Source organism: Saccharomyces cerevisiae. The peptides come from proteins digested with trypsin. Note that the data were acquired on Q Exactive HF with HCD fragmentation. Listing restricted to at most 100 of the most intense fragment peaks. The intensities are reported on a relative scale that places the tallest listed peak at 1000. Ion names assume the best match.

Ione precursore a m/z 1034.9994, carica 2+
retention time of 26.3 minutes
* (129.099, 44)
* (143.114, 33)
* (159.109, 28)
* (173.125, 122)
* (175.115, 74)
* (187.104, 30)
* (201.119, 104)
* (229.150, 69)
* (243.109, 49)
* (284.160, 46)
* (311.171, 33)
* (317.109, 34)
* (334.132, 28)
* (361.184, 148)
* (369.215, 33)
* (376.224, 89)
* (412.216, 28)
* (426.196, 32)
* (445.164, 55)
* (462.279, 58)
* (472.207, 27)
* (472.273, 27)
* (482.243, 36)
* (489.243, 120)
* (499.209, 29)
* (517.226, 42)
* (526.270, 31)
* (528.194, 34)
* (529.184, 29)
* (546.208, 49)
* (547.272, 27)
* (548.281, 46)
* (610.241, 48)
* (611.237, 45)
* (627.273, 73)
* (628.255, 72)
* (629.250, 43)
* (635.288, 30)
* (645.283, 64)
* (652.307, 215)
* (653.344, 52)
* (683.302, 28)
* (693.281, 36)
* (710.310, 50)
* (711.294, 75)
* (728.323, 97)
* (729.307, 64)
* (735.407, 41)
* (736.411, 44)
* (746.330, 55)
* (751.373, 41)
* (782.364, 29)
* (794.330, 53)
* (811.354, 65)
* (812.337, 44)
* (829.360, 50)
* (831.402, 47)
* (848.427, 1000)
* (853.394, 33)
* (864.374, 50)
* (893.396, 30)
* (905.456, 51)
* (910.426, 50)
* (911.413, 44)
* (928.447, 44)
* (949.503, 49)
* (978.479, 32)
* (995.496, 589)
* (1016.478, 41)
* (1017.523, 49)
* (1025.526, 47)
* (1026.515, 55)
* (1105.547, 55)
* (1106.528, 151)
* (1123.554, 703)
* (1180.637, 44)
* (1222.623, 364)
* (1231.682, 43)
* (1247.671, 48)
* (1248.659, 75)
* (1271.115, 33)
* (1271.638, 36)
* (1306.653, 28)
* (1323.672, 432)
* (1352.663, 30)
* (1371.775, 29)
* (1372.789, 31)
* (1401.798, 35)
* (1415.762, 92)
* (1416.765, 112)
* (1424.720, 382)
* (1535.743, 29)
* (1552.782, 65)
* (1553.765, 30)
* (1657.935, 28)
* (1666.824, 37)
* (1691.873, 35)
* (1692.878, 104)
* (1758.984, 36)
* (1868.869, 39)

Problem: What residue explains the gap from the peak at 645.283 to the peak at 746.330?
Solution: The two peaks differ by 101.047; this matches threonine (T), residue mass 101.048.

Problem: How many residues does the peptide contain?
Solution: It contains 18 residues.

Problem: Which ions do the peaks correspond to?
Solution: 243.109 internal-NQ | 317.109 internal-SDN | 361.184 y3 | 489.243 y4 | 517.226 b5 | 627.273 b6-H2O | 628.255 b6-NH3 | 645.283 b6 | 652.307 y5 | 728.323 b7-H2O | 729.307 b7-NH3 | 746.330 b7 | 751.373 y6 | 831.402 y7-NH3 | 848.427 y7 | 928.447 b9-H2O | 995.496 y8 | 1105.547 y9-H2O | 1106.528 y9-NH3 | 1123.554 y9 | 1222.623 y10 | 1306.653 y11-NH3 | 1323.672 y11 | 1424.720 y12 | 1535.743 y13-NH3 | 1552.782 y13 | 1666.824 y14 | 1868.869 y16

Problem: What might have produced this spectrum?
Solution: TVSDNQTTVQFPVYQGER (confidence 99%)

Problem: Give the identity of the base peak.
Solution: The ion y7 gives the peak at m/z 848.427; it corresponds to the last 7 residues (PVYQGER), charge 1+.

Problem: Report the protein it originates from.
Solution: Ribosome-associated molecular chaperone SSB2 (SSB2, P40150), residues 434 to 451.

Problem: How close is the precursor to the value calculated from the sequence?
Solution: Since the calculated m/z is 1035.0004, the error works out to -0.9 ppm.